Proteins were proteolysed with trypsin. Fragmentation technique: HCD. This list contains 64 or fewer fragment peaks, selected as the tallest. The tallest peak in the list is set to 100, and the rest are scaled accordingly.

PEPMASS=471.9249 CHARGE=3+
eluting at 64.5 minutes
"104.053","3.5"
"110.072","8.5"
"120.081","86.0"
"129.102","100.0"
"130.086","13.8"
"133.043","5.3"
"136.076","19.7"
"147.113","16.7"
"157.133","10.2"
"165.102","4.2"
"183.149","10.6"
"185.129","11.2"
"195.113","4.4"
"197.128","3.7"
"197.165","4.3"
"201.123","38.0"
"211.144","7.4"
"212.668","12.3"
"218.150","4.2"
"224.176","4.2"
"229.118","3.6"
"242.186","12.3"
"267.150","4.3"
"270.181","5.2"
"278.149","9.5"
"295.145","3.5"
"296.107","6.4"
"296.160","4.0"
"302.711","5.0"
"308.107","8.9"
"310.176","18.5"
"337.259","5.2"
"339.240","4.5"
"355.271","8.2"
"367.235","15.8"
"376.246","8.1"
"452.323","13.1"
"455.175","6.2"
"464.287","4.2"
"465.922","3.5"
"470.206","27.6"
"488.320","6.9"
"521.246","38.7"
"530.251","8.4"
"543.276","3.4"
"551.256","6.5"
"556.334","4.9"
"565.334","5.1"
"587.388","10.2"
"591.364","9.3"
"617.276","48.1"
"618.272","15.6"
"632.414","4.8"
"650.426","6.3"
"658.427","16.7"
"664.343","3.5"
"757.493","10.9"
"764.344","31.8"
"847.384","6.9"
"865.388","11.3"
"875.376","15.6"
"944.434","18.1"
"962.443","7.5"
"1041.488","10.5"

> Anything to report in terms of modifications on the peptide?
Yes; carbamidomethylation on C9.

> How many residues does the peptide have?
The peptide is 11 residues long.

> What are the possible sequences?
LKLPPTFFC[Carbamidomethyl]YK (0.99)

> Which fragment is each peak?
ion	m/z
y1 +K	147.11
y2 +Y	310.18
y3 +C[Carbamidomethyl]	470.21
y4 +F	617.28
y5 +F	764.34
y6 +T	865.39
y7 +P	962.44
y8++ +P	530.25
b2 +LK	242.19
b3 +L	355.27
b4 +P	452.32
b6 +PT	650.43
y1-H2O	129.10
y1-NH3	130.09
y6-H2O	847.38
y7-H2O	944.43
y8-H2O	1041.49
y8-H2O++	521.25
b2-H2O	224.18
b3-H2O	337.26
b4-NH3++	218.15
b6-H2O	632.41
precursor-H2O+++	465.92
int(LP-CO)	183.15
int(PP)	195.11
int(LP)	211.14
int(FF-CO)	267.15
int(PPT-H2O)	278.15
int(FF)	295.15
int(PPT)	296.16
int(FC[Carbamidomethyl])	308.11
int(KLP)	339.24
int(FFC[Carbamidomethyl])	455.18
imm. F	120.08
imm. C(cam)	133.04
imm. Y	136.08

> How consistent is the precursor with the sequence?
Theory gives m/z 471.9248; the error is then +0.2 ppm.